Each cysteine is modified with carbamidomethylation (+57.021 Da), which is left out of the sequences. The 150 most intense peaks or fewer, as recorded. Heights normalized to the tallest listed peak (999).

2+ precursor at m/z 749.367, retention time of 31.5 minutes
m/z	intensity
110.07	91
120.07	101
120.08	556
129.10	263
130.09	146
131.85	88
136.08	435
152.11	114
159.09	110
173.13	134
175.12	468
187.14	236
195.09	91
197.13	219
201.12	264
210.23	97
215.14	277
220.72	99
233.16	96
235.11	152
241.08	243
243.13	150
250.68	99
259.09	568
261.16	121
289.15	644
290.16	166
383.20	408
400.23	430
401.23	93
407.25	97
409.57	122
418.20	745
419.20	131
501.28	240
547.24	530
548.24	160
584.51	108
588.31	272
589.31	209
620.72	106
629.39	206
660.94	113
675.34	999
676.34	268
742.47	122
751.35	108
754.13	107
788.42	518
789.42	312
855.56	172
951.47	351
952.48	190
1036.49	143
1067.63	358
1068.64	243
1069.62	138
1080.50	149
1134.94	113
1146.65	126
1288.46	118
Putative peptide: (fo)-FLEEYLSSTPQR - strong
Elemental formula: C67H100N16O23
Calculated mass: 1496.7147 Da
Explained intensity: 64%
Protein: Dolichyl-diphosphooligosaccharide--protein glycosyltransferase subunit DAD1 (DAD1, P61803)
Position in protein: 12-23
Organism: Homo sapiens
Stretches of unproven order: F1-L2, P10-Q11
Assigned peaks: y1+ (175.12), y3+ (400.23), y4+ (501.28), y5+ (588.31), y6+ (675.34), y7+ (788.42), b2+ (289.15), b3+ (418.20), b4+ (547.24), y3-NH3+ (383.20), a2+ (261.16), internal LS-CO (173.13), internal LS (201.12), internal LE-CO (215.14), internal EE-H2O (241.08), internal LE (243.13), internal EE (259.09), Imm-F (120.08), Imm-Y (136.08), b2+ M+1 (290.16), b3+ M+1 (419.20), b4+ M+1 (548.24), y5+ M+1 (589.31), y6+ M+1 (676.34), y7+ M+1 (789.42)

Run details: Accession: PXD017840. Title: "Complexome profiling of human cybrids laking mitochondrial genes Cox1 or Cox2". The biological material was derived from Homo sapiens. Conditions of this sample: run type: fraction series; strain: 143B osteosarcoma-derived cybrid; genotype: lacking mitochondrial MT-CO1 (Cox1); extract: blue-native gel slice, in-gel tryptic digest; fraction: 37. The proteins underwent trypsin digestion. The mass spectrometer used was Q Exactive, with HCD as the fragmentation method.